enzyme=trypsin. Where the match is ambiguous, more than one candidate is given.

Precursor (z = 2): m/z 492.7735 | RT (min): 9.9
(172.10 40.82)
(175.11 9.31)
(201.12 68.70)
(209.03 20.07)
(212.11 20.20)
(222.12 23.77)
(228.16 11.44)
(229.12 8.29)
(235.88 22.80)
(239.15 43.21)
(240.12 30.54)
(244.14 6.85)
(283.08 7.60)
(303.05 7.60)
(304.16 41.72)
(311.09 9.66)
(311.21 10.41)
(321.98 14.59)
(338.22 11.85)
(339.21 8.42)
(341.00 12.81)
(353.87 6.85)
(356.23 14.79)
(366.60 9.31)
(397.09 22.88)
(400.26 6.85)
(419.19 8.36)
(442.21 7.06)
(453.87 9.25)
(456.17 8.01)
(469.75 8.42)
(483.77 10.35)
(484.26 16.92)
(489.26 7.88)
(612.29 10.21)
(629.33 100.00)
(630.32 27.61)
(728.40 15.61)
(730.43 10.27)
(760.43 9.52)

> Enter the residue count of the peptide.
8 residues long.

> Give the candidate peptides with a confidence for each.
QKVPIDER
How sure: 95%
Next best: none close

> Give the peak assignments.
304.16 = y2+, 338.22 = b3-H2O+, 339.21 = b3-NH3+, 356.23 = b3+, 419.19 = y3+, 483.77 = precursor-H2O++, 484.26 = precursor-NH3++, 612.29 = y5-NH3+, 629.33 = y5+, 728.40 = y6+

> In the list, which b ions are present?
b3.

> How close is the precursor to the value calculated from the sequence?
Error in ppm: -7.7 (calculated m/z 492.7773).

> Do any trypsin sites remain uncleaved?
1 missed, following K2.

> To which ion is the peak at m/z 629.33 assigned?
You are looking at y5+ at m/z 629.33, which corresponds to the last 5 residues (PIDER), charge 1+.